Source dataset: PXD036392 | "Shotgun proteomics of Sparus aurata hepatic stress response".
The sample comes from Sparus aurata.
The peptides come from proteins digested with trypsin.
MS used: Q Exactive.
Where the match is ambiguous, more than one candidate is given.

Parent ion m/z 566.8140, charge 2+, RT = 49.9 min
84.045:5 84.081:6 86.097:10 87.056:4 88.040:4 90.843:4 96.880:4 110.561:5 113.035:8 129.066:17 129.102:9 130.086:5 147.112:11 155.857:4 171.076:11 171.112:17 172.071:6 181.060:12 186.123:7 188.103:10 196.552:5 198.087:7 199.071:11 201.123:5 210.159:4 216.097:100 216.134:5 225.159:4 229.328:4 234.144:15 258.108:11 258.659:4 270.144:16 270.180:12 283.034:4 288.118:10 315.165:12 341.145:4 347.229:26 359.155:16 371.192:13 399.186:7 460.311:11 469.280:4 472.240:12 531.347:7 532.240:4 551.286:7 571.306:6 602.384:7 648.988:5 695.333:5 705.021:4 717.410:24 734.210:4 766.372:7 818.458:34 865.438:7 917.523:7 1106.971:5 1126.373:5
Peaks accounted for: 84.081 (imm K-NH3); 86.097 (imm L/I); 87.056 (imm N); 88.040 (imm D); 129.102 (y1-H2O); 130.086 (y1-NH3); 147.112 (y1); 188.103 (a2); 198.087 (b2-H2O); 199.071 (b2-NH3); 201.123 (int VT); 216.097 (b2); 216.134 (y2-H2O); 234.144 (y2); 258.108 (int DAA); 288.118 (int TDA); 315.165 (b3); 347.229 (y3); 359.155 (int TDAA); 371.192 (int DAAI); 399.186 (b4-NH3); 460.311 (y4); 531.347 (y5); 602.384 (y6); 717.410 (y7); 818.458 (y8); 917.523 (y9)
Candidate: TNVTDAAILSK [high]
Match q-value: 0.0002
Protein match: Dehydrogenase/reductase 9 (DHRS9, A0A671UUN0)
Taxon: Sparus aurata
Neutral mass: 1131.613 Da
Order taken from the database: T1-N2